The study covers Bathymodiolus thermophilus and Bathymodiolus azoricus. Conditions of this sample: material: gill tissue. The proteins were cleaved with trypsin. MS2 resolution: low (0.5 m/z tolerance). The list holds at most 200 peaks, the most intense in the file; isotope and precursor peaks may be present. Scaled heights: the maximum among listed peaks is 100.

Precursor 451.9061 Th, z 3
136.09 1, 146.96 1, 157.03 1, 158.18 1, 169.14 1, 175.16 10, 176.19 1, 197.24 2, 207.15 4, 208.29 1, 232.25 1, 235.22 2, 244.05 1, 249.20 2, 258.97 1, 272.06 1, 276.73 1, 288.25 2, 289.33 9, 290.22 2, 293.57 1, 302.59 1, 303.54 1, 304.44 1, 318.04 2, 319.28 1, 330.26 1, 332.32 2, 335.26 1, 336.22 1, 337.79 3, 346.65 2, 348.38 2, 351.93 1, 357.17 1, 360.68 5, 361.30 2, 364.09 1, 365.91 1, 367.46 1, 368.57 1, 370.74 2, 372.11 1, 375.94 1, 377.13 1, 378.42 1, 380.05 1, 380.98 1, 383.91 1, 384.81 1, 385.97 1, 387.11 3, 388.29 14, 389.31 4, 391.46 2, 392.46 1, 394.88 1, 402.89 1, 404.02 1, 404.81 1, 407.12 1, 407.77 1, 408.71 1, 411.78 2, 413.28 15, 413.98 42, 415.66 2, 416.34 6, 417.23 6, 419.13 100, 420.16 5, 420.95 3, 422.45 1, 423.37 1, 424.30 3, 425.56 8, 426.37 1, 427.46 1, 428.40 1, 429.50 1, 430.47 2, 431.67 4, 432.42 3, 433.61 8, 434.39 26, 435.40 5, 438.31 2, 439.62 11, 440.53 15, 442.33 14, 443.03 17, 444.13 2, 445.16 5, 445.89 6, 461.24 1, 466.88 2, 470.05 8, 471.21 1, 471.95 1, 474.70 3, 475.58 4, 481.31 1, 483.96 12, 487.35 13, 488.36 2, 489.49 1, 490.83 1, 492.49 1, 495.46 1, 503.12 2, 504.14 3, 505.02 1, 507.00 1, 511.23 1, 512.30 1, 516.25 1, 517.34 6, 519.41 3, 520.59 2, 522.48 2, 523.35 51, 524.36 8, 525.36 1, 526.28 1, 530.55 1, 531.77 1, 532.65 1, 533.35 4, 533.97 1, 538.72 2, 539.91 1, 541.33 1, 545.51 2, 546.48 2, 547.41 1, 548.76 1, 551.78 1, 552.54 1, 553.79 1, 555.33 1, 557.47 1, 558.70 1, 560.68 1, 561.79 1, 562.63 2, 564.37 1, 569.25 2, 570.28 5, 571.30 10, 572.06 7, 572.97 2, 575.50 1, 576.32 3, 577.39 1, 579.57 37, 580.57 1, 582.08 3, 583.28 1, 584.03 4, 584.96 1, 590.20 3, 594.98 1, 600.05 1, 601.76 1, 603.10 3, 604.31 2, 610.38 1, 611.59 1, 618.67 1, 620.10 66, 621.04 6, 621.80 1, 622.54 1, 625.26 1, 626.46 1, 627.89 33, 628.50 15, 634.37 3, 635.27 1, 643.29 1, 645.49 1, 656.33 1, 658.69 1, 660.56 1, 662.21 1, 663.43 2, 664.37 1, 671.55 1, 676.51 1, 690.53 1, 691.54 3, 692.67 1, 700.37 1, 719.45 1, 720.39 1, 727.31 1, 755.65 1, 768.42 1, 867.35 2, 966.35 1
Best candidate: VPNTNHGFVVGGR (confidence 99%)
Mods: none
Elemental formula: C59H92N20O17
Monoisotopic mass: 1352.6949 Da
Precursor mass error: +1.1 ppm
Intensity explained: 33%
Bonds covered: 9 of 12
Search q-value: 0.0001
Measured neutral mass: 1352.696 Da
Order not shown by the fragments: T4-H6
Interpreted peaks: 419.13 y12³⁺ | 579.57 y11²⁺ | 627.89 y12²⁺ | 434.39 b8²⁺ | 388.29 y4 | 487.35 y5 | 483.96 b9²⁺ | 175.16 y1 | 289.33 y3 | 360.68 b7²⁺ | 533.35 b10²⁺ | 389.31 y4 13C | 691.54 y7 | 634.37 y6 | 522.48 y10²⁺ | 488.36 y5 13C | 663.43 b6 | 692.67 y7 13C | 635.27 y6 13C